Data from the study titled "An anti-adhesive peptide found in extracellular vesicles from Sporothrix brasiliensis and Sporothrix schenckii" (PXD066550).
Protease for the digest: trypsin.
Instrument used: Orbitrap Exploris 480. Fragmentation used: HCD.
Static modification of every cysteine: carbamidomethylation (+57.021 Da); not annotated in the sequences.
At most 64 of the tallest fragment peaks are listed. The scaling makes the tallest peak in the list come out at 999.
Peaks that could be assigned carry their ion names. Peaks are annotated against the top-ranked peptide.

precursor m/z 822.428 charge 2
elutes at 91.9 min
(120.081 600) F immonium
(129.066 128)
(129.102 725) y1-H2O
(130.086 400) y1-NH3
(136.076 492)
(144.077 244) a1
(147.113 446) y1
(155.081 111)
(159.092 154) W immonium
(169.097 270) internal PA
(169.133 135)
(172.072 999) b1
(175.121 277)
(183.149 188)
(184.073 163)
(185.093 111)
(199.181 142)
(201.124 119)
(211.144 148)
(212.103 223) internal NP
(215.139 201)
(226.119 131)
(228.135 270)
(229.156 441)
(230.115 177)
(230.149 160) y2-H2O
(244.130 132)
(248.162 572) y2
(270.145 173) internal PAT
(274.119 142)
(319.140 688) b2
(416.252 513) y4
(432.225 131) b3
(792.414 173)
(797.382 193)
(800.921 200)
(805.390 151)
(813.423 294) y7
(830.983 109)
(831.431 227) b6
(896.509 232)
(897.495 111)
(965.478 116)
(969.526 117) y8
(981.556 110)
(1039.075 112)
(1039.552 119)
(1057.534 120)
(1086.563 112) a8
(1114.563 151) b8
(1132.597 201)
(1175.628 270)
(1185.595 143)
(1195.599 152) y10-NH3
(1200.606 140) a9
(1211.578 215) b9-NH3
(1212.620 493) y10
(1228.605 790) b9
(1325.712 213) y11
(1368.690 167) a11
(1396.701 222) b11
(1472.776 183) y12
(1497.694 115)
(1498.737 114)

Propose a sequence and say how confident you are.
{"[Carbamyl]-QFLGWRPWNPATK": "probable"}

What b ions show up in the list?
b1, b2, b3, b6, b8, b9 and b11.